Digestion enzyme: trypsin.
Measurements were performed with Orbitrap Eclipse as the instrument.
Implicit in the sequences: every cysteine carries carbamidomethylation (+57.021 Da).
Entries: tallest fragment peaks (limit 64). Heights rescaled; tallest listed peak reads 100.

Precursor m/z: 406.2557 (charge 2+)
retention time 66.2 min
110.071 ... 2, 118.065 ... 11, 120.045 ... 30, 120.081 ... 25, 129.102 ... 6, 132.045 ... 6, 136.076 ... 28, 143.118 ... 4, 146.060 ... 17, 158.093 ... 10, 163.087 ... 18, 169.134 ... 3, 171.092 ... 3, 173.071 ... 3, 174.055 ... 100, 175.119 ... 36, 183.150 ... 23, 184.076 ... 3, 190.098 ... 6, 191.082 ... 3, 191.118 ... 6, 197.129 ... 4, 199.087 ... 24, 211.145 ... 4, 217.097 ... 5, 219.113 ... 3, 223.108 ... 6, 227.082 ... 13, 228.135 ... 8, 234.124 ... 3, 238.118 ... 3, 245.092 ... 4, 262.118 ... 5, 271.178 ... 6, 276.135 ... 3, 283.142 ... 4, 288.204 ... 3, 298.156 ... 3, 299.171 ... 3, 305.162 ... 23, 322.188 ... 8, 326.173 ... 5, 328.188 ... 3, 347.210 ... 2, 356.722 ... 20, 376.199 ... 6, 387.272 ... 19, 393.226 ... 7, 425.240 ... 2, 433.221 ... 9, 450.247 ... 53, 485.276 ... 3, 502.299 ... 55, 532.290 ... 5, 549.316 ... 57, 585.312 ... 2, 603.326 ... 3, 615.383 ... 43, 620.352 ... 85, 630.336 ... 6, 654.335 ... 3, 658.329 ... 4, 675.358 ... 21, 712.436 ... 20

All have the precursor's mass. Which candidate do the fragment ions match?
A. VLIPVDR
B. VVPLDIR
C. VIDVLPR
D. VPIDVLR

D = VPIDVLR. Matches (b and y ions) = 3 for A, 4 for B, 4 for C and 9 for D.

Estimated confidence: 0.99
Fragment matches:
m/z 158.093: y1-NH3
m/z 169.134: a2
m/z 175.119: y1
m/z 197.129: b2
m/z 271.178: y2-NH3
m/z 288.204: y2
m/z 326.173: internal PID
m/z 328.188: internal IDV
m/z 356.722: y6++
m/z 387.272: y3
m/z 425.240: b4
m/z 485.276: y4-NH3
m/z 502.299: y4
m/z 615.383: y5
m/z 712.436: y6